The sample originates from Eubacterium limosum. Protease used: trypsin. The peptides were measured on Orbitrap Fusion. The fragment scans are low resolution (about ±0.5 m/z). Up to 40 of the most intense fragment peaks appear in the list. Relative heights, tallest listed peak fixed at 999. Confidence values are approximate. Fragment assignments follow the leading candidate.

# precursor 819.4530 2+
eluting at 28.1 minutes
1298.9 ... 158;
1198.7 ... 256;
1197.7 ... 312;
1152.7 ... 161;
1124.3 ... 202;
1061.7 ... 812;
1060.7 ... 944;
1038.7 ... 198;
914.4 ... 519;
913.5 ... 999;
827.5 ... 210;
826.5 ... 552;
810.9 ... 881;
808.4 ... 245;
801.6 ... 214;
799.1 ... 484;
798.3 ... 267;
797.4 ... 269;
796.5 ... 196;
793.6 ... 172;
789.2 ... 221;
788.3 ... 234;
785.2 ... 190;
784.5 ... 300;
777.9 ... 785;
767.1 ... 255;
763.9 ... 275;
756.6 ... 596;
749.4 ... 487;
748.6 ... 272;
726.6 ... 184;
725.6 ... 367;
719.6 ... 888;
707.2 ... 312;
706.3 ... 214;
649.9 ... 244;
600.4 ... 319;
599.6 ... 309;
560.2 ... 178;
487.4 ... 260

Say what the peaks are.
487.4 -> y4+; 599.6 -> y10++; 600.4 -> y5+; 649.9 -> y11++; 706.3 -> y12++; 725.6 -> b6+; 726.6 -> b6+ isotope; 810.9 -> prec-H2O++; 826.5 -> y7+; 827.5 -> y7+ isotope; 913.5 -> y8+; 914.4 -> y8+ isotope; 1038.7 -> b9+; 1060.7 -> y9+; 1197.7 -> y10+; 1198.7 -> y10+ isotope; 1298.9 -> y11+

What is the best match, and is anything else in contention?
LILTHFSPEISPQR, very high

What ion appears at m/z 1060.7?
m/z 1060.7 corresponds to y9+, i.e. the last 9 residues (FSPEISPQR), charge 1+.